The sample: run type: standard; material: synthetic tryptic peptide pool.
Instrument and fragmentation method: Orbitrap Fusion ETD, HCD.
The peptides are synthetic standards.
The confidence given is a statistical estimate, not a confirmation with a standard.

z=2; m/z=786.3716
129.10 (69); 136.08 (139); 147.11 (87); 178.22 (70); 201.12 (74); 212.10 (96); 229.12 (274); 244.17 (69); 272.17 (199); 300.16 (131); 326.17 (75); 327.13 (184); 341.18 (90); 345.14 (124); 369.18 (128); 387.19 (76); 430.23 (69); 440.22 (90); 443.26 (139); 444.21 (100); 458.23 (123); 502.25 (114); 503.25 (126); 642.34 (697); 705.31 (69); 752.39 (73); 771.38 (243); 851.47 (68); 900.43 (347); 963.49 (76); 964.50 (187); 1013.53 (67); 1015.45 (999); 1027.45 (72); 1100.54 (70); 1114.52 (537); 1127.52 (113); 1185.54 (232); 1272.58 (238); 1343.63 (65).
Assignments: 1015.45 -> y8, 642.34 -> y5, 1114.52 -> y9, 900.43 -> y7, 229.12 -> b2, 771.38 -> y6, 1272.58 -> y11, 1185.54 -> y10, 272.17 -> y2, 300.16 -> b3, 369.18 -> b4-H2O, 345.14 -> int(DASA), 458.23 -> b5, 440.22 -> b5-H2O, 387.19 -> b4, 201.12 -> a2, 1027.45 -> b10, 430.23 -> a5, 1343.63 -> y12
First choice: LDASAVDEEPC[Carbamidomethyl]LPR 0.99
Modified residues: carbamidomethylation on C11
Molecular formula: C65H106N18O25S
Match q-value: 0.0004
Precursor neutral mass: 1570.729 Da
Termini: one end was not made by the enzyme
Order not shown by the fragments: L1-D2, C11-L12, P13-R14